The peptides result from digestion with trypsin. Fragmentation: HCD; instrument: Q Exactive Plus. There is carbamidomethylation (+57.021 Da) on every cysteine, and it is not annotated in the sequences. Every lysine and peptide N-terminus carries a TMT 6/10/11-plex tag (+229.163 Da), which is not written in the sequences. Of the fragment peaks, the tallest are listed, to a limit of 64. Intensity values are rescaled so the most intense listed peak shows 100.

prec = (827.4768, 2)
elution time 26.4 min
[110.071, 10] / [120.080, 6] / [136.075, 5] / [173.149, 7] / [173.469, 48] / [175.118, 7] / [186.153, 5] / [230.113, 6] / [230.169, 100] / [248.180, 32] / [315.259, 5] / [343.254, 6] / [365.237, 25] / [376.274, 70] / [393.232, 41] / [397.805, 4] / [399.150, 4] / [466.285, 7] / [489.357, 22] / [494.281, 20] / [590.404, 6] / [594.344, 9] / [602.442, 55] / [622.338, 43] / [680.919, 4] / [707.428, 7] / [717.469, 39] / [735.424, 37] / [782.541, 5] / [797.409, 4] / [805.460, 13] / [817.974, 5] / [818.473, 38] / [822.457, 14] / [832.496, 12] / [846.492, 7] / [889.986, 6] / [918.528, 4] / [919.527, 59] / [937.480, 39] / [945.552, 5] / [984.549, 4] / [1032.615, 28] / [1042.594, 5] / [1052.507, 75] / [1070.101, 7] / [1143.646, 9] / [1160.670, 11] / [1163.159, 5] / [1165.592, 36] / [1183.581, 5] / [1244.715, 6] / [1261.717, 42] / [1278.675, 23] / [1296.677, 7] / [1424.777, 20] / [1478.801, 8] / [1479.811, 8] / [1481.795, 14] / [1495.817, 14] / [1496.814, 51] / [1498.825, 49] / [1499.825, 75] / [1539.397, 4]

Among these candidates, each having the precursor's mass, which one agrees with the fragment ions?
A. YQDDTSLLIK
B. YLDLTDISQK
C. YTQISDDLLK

Result: C, YTQISDDLLK. Per candidate, the matched b and y ions number 8 for A, 4 for B and 18 for C.

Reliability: almost certain, 99%
Fragment annotation: imm Y 136.075, int. TQ 230.113, cleaved tag 230.169, a_1 365.237, y_1 376.274, b_1 393.232, a_2 466.285, y_2 489.357, b_2 494.281, a_3 594.344, y_3 602.442, b_3 622.338, a_4 707.428, y_4 717.469, b_4 735.424, parent-18^2 818.473, b_5 822.457, y_5 832.496, y_6 919.527, b_6 937.480, y_7 1032.615, b_7 1052.507, y_8-17 1143.646, y_8 1160.670, b_8 1165.592, y_9 1261.717, b_9 1278.675